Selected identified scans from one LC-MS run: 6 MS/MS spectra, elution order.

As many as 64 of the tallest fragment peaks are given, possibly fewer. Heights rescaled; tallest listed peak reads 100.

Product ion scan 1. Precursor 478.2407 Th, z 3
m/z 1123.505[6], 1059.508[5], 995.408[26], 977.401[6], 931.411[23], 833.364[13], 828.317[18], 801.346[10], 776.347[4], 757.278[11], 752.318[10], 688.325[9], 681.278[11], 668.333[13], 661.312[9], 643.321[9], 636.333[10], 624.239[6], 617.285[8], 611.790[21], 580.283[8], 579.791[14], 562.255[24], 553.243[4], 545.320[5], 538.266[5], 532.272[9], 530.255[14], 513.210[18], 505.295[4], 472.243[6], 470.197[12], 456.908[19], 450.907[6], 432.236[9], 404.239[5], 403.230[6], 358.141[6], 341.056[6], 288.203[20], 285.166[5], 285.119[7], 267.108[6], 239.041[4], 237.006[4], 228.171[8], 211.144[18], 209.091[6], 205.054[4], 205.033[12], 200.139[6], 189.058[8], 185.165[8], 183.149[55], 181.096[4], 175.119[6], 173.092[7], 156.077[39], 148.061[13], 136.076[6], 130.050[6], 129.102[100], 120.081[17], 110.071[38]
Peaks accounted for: 148.061 (y1) | 752.318 (y6) | 995.408 (y9) | 1123.505 (y10) | 562.255 (y10²⁺) | 611.790 (y11²⁺) | 668.333 (y12²⁺) | 211.144 (b2) | 505.295 (b10²⁺) | 130.050 (y1-H2O) | 617.285 (y5-CH4SO) | 688.325 (y6-CH4SO) | 931.411 (y9-CH4SO) | 977.401 (y9-H2O) | 1059.508 (y10-CH4SO) | 530.255 (y10-CH4SO²⁺) | 579.791 (y11-CH4SO²⁺) | 636.333 (y12-CH4SO²⁺) | 183.149 (a2) | 456.908 (parent-CH4SO³⁺) | 472.243 (parent-H2O³⁺)
Call: PIVKGGEATRM[+15.9949]EE
Probability: 0.99
Other contenders: none
Elemental formula: C59H101N17O22S
Precursor mass error: -1.7 ppm
Bond coverage: 7 of 12
Protein match: Methionine aminopeptidase 2 (METAP2, P50579)

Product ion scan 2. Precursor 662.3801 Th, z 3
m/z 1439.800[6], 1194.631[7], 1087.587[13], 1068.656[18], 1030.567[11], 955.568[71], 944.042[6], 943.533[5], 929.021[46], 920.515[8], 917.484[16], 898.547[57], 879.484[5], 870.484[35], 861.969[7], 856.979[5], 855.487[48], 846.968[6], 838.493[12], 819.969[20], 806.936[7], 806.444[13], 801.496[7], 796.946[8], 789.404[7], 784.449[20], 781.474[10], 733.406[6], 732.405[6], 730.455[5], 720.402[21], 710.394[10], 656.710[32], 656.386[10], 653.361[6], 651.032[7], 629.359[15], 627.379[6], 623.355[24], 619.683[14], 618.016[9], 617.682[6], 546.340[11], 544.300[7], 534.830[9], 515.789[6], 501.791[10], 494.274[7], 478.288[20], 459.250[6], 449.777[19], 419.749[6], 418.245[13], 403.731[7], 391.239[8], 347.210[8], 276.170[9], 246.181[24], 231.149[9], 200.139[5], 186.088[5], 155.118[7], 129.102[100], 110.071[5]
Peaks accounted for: 246.181 (y2) | 730.455 (y6) | 801.496 (y7) | 898.547 (y8) | 449.777 (y8²⁺) | 955.568 (y9) | 478.288 (y9²⁺) | 1068.656 (y10) | 534.830 (y10²⁺) | 1439.800 (y14) | 720.402 (y14²⁺) | 784.449 (y15²⁺) | 819.969 (y16²⁺) | 855.487 (y17²⁺) | 929.021 (y18²⁺) | 619.683 (y18³⁺) | 276.170 (b2) | 347.210 (b3) | 418.245 (b4) | 546.340 (b5) | 732.405 (b7) | 917.484 (b9) | 459.250 (b9²⁺) | 1030.567 (b10) | 515.789 (b10²⁺) | 1087.587 (b11) | 544.300 (b11²⁺) | 870.484 (b17²⁺) | 846.968 (y17-NH3²⁺) | 920.515 (y18-NH3²⁺) | 861.969 (b17-NH3²⁺) | 656.710 (parent-NH3³⁺) | 186.088 (internal GQ) | 200.139 (internal AK)
Call: KFAAKGEGQLGPAERAKKV
Probability: 0.99
Other contenders: none
Elemental formula: C88H149N27O25
Precursor mass error: -1.7 ppm
Bond coverage: 12 of 18
Protein match: Elongation factor 2 (EEF2, P13639)

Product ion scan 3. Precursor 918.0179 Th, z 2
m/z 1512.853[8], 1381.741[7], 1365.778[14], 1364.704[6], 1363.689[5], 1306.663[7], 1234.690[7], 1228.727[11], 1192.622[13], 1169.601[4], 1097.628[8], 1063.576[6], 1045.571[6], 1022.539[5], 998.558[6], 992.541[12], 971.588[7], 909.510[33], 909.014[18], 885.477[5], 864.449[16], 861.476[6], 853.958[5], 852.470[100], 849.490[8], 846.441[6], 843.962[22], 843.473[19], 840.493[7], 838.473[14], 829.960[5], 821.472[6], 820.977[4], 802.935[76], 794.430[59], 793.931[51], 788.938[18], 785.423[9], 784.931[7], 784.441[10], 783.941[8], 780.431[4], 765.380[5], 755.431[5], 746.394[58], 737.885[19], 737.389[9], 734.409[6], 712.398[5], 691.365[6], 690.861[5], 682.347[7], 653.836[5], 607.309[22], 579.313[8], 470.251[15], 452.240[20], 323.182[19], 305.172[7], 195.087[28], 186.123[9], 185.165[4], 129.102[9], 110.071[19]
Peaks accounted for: 971.588 (y9) | 1228.727 (y12) | 1365.778 (y13) | 1512.853 (y14) | 820.977 (y15²⁺) | 849.490 (y16²⁺) | 195.087 (b2) | 323.182 (b3) | 470.251 (b4) | 607.309 (b5) | 765.380 (b7) | 864.449 (b8) | 992.541 (b9) | 1063.576 (b10) | 1192.622 (b11) | 1306.663 (b12) | 653.836 (b12²⁺) | 1363.689 (b13) | 682.347 (b13²⁺) | 746.394 (b14²⁺) | 802.935 (b15²⁺) | 852.470 (b16²⁺) | 755.431 (y7-NH3) | 305.172 (b3-H2O) | 452.240 (b4-H2O) | 846.441 (b8-H2O) | 1045.571 (b10-H2O) | 737.389 (b14-H2O²⁺) | 737.885 (b14-NH3²⁺) | 793.931 (b15-H2O²⁺) | 794.430 (b15-NH3²⁺) | 843.473 (b16-H2O²⁺) | 843.962 (b16-NH3²⁺) | 579.313 (a5) | 909.014 (parent-H2O²⁺) | 909.510 (parent-NH3²⁺) | 186.123 (internal GK) | 110.071 (immonium H) | 821.472 (y15²⁺ iso1) | 1364.704 (b13 iso1)
Call: HGKFHGTVKAENGKLVI
Probability: 0.99
Other contenders: none
Elemental formula: C83H135N25O22
Precursor mass error: -0.1 ppm
Bond coverage: 15 of 16
Protein match: Glyceraldehyde-3-phosphate dehydrogenase (GAPDH, P04406)

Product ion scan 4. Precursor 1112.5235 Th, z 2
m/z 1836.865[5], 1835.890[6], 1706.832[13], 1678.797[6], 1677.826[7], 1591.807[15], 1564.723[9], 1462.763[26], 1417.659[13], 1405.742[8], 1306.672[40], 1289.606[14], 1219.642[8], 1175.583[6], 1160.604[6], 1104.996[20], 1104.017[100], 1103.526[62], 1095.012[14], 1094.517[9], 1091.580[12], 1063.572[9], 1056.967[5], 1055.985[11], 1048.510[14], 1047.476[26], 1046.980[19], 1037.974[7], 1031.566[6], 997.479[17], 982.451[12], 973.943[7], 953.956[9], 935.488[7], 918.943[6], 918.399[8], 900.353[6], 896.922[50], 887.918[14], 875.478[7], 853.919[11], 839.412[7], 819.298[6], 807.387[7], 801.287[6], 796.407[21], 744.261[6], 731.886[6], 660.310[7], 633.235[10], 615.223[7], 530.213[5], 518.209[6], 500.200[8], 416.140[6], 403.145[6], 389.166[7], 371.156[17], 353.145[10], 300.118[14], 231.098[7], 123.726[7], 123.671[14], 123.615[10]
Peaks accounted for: 807.387 (y7) | 935.488 (y8) | 1091.580 (y9) | 1219.642 (y10) | 1306.672 (y11) | 1405.742 (y12) | 1462.763 (y13) | 731.886 (y13²⁺) | 1591.807 (y14) | 796.407 (y14²⁺) | 1706.832 (y15) | 853.919 (y15²⁺) | 1835.890 (y16) | 953.956 (y17²⁺) | 997.479 (y18²⁺) | 231.098 (b2) | 389.166 (b4) | 518.209 (b5) | 633.235 (b6) | 819.298 (b8) | 1417.659 (b13) | 1564.723 (b14) | 839.412 (b15²⁺) | 896.922 (b16²⁺) | 982.451 (b18²⁺) | 1046.980 (b19²⁺) | 530.213 (y5-NH3) | 300.118 (b3-H2O) | 371.156 (b4-H2O) | 500.200 (b5-H2O) | 615.223 (b6-H2O) | 744.261 (b7-H2O) | 801.287 (b8-H2O) | 900.353 (b9-H2O) | 887.918 (b16-H2O²⁺) | 973.943 (b18-NH3²⁺) | 1037.974 (b19-H2O²⁺) | 1104.017 (parent-NH3²⁺) | 403.145 (internal SAED) | 416.140 (internal DGNE) | 1047.476 (b19²⁺ iso1)
Call: ETSAEDEGVSQRKFLDGNEL
Probability: 0.99
Other contenders: none
Elemental formula: C92H146N26O38
Precursor mass error: +1.5 ppm
Bond coverage: 17 of 19
Protein match: Chloride intracellular channel protein 1 (CLIC1, O00299)

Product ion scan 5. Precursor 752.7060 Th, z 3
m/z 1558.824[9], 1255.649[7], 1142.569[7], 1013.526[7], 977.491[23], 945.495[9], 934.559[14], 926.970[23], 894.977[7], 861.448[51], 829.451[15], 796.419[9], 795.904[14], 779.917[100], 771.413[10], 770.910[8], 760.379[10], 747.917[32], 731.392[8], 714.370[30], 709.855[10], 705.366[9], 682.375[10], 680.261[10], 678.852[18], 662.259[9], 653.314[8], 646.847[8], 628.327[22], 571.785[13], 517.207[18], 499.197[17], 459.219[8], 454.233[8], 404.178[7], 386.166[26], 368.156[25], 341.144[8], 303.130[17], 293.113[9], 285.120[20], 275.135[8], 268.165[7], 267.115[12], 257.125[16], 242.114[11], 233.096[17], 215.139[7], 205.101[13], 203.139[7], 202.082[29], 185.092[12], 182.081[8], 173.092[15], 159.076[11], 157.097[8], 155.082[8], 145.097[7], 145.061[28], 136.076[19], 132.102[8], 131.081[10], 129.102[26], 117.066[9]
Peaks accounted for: 132.102 (y1) | 203.139 (y2) | 731.392 (y13²⁺) | 1558.824 (y14) | 779.917 (y14²⁺) | 861.448 (y15²⁺) | 926.970 (y16²⁺) | 977.491 (y17²⁺) | 145.061 (b2) | 202.082 (b3) | 303.130 (b4) | 404.178 (b5) | 747.917 (y14-CH4SO²⁺) | 770.910 (y14-H2O²⁺) | 829.451 (y15-CH4SO²⁺) | 945.495 (y17-CH4SO²⁺) | 285.120 (b4-H2O) | 386.166 (b5-H2O) | 517.207 (b6-H2O) | 117.066 (a2) | 275.135 (a4) | 131.081 (internal GT-CO) | 145.097 (internal TA-CO) | 155.082 (internal PG) | 159.076 (internal GT) | 173.092 (internal TA) | 205.101 (internal TM-CO) | 215.139 (internal IT) | 233.096 (internal TM) | 268.165 (internal PGI) | 454.233 (internal PGIAD) | 136.076 (immonium Y) | 771.413 (y14-H2O²⁺ iso1)
Call: SGGTTMYPGIADRM[+15.9949]QKEITAL
Probability: 0.90
Other contenders: none
Elemental formula: C95H158N26O33S2
Precursor mass error: +1.6 ppm
Bond coverage: 9 of 20

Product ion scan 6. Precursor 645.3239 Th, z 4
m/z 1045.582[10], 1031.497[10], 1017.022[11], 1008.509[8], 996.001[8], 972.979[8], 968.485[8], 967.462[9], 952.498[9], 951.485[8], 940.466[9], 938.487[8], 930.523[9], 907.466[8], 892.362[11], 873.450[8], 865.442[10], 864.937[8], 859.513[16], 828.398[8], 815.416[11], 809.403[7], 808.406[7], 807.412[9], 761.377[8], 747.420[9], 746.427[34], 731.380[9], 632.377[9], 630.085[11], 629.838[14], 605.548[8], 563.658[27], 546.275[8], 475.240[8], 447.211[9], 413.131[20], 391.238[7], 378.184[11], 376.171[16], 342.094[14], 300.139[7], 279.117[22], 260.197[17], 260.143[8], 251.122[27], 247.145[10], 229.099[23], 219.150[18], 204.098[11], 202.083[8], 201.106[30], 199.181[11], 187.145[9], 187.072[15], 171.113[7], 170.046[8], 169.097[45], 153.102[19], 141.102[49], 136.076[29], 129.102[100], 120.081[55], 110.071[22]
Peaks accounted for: 204.098 (y2) | 873.450 (y15²⁺) | 951.485 (y17²⁺) | 1017.022 (y18²⁺) | 169.097 (b2) | 300.139 (b3) | 447.211 (b4) | 546.275 (b5) | 967.462 (b17²⁺) | 1031.497 (b18²⁺) | 187.072 (y2-NH3) | 807.412 (y14-H2O²⁺) | 864.937 (y15-NH3²⁺) | 1008.509 (y18-NH3²⁺) | 141.102 (a2) | 376.171 (internal PMF) | 378.184 (internal MFV) | 475.240 (internal PMFV) | 110.071 (immonium H) | 120.081 (immonium F) | 136.076 (immonium Y) | 865.442 (y15-NH3²⁺ iso1)
Call: APMFVMGVNHEKYDNSLKIISNA
Probability: 0.90
Other contenders: none
Elemental formula: C114H180N30O34S2
Precursor mass error: -2.1 ppm
Bond coverage: 9 of 22
Protein match: Glyceraldehyde-3-phosphate dehydrogenase (GAPDH, P04406)

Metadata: Species listed for the study: Escherichia coli and Homo sapiens. Experimental condition: strain: A549; material: cells. Proteolytic digestion was not part of the sample preparation. How were the spectra acquired? On Orbitrap Exploris 480, using HCD.